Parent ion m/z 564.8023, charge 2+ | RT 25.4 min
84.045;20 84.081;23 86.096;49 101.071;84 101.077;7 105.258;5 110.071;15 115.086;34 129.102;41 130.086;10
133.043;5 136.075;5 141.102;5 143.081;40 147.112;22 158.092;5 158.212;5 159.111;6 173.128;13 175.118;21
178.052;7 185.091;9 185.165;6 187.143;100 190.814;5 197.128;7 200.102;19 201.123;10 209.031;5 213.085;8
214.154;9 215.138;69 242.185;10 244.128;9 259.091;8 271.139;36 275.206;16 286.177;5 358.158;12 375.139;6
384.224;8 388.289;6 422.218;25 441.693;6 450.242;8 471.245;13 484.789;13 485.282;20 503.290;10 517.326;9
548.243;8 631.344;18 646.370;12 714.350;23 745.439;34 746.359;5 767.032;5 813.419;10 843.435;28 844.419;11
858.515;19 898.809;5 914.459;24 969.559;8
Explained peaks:
Q-NH3 immonium 84.045
L/I immonium 86.096
Q immonium 101.071
y1-NH3 158.092
y1 175.118
a2 187.143
b2-H2O 197.128
b2 215.138
b3 286.177
y8(2+) 422.218
y5-H2O 485.282
y5 503.290
y6 631.344
y8 843.435
y9 914.459
Ranking: {"TLAPDQGGTIR": "confident"}
PTMs: none | Monoisotopic mass: 1127.5935 Da | Backbone bonds with an ion: 5 of 10 | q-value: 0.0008 | Precursor neutral mass: 1127.590 Da | Residues whose order the peaks leave open: T1-L2, P4-D5, G7-I10
Probable second peptide in the scan: AAQIVEELKK (2+, m/z 564.83): b2 143.081, y1 147.112, b3 271.139, y2 275.206, b4 384.224, y3 388.289, y5 646.370, y6 745.439

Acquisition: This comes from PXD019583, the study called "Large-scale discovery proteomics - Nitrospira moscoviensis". Sample from Nitrospira moscoviensis. Sample details: run type: fraction series; strain: M-1; genome: NZ_CP011801.1; material: cells; medium: NOB mineral salts medium with nitrite; setting: membrane bioreactor, steady state; extract: soluble protein fraction, high pH reversed-phase fractionated; fraction: high pH fraction 2. Digestion of the proteins employed trypsin. For these measurements the instrument was Q Exactive.